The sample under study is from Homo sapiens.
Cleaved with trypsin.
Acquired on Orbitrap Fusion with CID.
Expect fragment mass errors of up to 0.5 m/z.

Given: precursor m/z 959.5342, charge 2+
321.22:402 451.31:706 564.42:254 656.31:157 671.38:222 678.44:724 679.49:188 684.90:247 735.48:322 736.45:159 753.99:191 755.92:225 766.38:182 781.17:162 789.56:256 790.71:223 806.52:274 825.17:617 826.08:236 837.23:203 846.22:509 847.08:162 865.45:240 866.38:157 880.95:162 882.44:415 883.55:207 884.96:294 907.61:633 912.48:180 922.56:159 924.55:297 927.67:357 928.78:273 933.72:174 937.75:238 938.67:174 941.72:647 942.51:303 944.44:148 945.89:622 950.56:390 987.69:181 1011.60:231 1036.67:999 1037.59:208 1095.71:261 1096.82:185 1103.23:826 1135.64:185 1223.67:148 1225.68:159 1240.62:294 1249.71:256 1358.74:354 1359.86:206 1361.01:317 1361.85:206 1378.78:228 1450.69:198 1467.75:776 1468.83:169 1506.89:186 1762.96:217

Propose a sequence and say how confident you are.
NLLAQENVETQNLK[TMTpro]
Conf.: high
Not ruled out: nothing close

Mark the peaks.
y1 at 451.31, y2 at 564.42, y3 at 678.44, y3 iso1 at 679.49, y10^2+ at 753.99, b7-NH3 at 766.38, y11^2+ or y4-NH3 at 789.56, y4 at 806.52, y12^2+ at 846.22, b8-NH3 at 865.45, b8-NH3 iso1 at 866.38, b8 at 882.44, b8 iso1 at 883.55, y5 at 907.61, p-H2O^2+ at 950.56, b9 at 1011.60, y6 at 1036.67, y6 iso1 at 1037.59, y7 at 1135.64, b11-NH3 at 1223.67, b11 at 1240.62, y8 at 1249.71, y9 at 1378.78, b13-NH3 at 1450.69, b13 at 1467.75, b13 iso1 at 1468.83, y10 at 1506.89

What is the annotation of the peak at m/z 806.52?
Peak m/z 806.52 -> y4: the last 4 residues (QNLK), charge 1+.

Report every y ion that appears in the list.
y1, y2, y3, y4, y5, y6, y7, y8, y9, y10 and y12.

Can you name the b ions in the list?
b8, b9, b11 and b13.